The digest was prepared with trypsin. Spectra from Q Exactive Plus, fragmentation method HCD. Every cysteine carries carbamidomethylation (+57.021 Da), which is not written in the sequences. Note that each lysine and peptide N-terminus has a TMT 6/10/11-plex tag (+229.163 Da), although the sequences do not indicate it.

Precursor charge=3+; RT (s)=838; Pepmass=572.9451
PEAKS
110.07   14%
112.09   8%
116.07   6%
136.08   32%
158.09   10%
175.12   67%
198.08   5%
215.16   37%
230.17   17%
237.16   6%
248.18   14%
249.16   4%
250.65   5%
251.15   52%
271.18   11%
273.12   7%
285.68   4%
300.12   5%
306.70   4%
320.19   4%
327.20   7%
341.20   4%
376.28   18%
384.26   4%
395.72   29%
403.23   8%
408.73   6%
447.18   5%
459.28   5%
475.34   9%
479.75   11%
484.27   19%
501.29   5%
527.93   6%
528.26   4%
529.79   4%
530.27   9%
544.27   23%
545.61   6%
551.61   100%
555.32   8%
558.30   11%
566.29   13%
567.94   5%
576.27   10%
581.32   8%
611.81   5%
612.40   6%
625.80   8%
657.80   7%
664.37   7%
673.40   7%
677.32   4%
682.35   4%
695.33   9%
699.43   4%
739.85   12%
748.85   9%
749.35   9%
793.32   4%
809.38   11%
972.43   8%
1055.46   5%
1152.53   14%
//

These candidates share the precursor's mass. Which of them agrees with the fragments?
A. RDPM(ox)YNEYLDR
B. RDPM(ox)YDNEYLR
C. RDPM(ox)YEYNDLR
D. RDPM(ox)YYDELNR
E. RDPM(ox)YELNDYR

Answer: A (RDPM(ox)YNEYLDR). The number of matched b and y ions is 10 for A, 5 for B, 7 for C, 5 for D and 5 for E.

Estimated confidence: 0.99
What each peak is:
112.09 → imm. R-NH3
136.08 → imm. Y
158.09 → y1-NH3
175.12 → y1
230.17 → cleaved tag
251.15 → b2^2
273.12 → y2-NH3
403.23 → y3
484.27 → b2-NH3
501.29 → b2
551.61 → precursor-CH4SO^3
566.29 → y4
576.27 → b7^2
581.32 → b3-NH3
657.80 → b8^2
677.32 → y5-H2O
695.33 → y5
809.38 → y6
972.43 → y7
1152.53 → y9-CH4SO